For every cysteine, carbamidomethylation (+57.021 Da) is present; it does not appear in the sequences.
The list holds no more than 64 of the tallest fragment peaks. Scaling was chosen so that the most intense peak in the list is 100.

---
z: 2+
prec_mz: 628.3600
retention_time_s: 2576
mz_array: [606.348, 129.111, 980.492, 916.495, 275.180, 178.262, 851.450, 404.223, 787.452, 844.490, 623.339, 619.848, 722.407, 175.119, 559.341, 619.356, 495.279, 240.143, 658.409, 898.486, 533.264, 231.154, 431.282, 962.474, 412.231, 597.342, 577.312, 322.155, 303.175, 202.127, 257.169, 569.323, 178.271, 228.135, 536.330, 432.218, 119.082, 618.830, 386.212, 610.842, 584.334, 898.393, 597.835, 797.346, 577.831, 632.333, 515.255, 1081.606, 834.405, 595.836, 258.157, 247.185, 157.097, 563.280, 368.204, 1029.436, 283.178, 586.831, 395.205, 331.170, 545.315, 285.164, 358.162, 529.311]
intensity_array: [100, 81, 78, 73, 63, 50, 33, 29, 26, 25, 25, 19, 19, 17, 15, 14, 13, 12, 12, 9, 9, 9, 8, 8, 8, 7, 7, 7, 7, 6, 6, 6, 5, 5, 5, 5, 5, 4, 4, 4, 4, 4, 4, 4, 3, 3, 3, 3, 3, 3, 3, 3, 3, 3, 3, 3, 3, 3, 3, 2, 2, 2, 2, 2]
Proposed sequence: TPGRPVTLGTTR (confidence 90%)
Error: +0.8 ppm; Share of listed intensity explained: 12%; Backbone bonds with an ion: 4 of 11; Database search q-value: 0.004; Protein's organism: Rhizobium etli; Neutral mass: 1254.705 Da
Interpreted peaks: 175.119 -> y1, 228.135 -> a3, 258.157 -> y2-H2O, 395.205 -> b4-NH3, 412.231 -> b4, 529.311 -> y10^2, 569.323 -> y11-NH3^2, 577.831 -> y11^2, 619.356 -> parent-H2O^2, 619.848 -> parent-NH3^2, 844.490 -> y8, 1081.606 -> b11

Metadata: Sample origin: Rhizobium etli CFN 42. Recorded for this sample: strain: CFN42; material: free-living cells; setting: free-living culture; time: 6 h growth; medium: minimal medium with ammonium chloride and succinate. Enzyme used for proteolysis: trypsin. The instrument in this experiment was LTQ; ions were fragmented by HCD.